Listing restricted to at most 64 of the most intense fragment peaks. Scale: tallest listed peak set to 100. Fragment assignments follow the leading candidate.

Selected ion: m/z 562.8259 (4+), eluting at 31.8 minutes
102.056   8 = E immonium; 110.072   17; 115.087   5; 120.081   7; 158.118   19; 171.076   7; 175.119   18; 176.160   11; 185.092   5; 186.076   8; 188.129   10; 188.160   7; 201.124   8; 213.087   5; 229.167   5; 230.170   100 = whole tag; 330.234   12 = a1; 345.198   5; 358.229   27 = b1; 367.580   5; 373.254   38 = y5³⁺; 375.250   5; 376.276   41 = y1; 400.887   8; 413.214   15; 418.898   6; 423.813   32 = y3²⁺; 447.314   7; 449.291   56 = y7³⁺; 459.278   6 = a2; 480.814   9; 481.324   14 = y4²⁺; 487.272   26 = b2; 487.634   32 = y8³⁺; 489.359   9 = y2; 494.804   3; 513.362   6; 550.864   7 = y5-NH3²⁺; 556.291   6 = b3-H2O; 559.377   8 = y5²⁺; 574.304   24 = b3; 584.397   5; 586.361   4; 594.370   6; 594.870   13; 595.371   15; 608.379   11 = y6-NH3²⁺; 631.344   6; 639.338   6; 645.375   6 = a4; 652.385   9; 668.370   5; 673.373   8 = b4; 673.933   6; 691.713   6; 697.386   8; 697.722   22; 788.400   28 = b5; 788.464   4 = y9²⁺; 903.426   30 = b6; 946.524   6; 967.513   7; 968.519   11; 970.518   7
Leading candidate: (tmt)-QESVDDLDRDK(tmt)LK(tmt) - 0.99
Precursor error: +2.9 ppm | Taxon: Mus musculus | Precursor neutral mass: 2247.274 Da | Stretches of unproven order: L7-D8

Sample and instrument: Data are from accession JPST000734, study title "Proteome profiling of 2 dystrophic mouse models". In terms of species, the sample is from Mus musculus. Sample details: strain: C57BL/6 background; material: tibialis anterior muscle; health: mixed: healthy and Duchenne muscular dystrophy models; time: 80 weeks of age; multiplexed genotypes: wild type, mdx, mdx52 (3 mice each); fraction: IEF fraction 40. Digestion: trypsin. The measurements used Q Exactive as the mass spectrometer and HCD for fragmentation.